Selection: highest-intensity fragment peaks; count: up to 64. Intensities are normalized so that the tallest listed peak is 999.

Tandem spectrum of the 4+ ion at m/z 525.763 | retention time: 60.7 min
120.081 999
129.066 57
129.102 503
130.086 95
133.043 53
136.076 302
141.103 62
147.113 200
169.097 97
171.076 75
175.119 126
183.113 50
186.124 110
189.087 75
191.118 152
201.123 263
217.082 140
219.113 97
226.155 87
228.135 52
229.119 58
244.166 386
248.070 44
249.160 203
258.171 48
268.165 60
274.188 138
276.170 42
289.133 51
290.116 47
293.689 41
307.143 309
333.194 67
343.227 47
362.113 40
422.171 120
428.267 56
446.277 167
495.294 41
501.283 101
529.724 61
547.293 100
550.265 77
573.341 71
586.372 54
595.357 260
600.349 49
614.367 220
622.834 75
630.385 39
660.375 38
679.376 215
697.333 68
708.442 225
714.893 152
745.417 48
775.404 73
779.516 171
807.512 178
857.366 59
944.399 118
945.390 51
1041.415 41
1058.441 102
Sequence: FGKLPAVTDINSC(cam)FKDC(cam)K, probability 99%
Share of listed intensity explained: 43%
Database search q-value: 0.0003
Protein match: Surface antigen, putative (TDE_2735, Q73J41)
Order taken from the database: F1-K3, P5-A6, V7-I10
Assigned peaks: 120.081 [Imm-F] | 129.102 [y1-H2O] | 130.086 [y1-NH3] | 133.043 [Imm-C(cam)] | 147.113 [y1] | 268.165 [PAV internal] | 289.133 [y2-H2O] | 290.116 [y2-NH3] | 307.143 [y2] | 333.194 [b3] | 362.113 [NSC(cam) internal] | 422.171 [y3] | 428.267 [b4-H2O] | 446.277 [b4] | 529.724 [y8(2+)] | 550.265 [y4] | 586.372 [a6] | 614.367 [b6] | 697.333 [y5] | 857.366 [y6] | 944.399 [y7] | 1041.415 [y8-NH3] | 1058.441 [y8]

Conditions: Sample from Treponema denticola ATCC 35405. Conditions of this sample: strain: ATCC 35405. Digestion of the proteins employed trypsin. For these measurements the instrument was Q Exactive and fragmentation was done by HCD.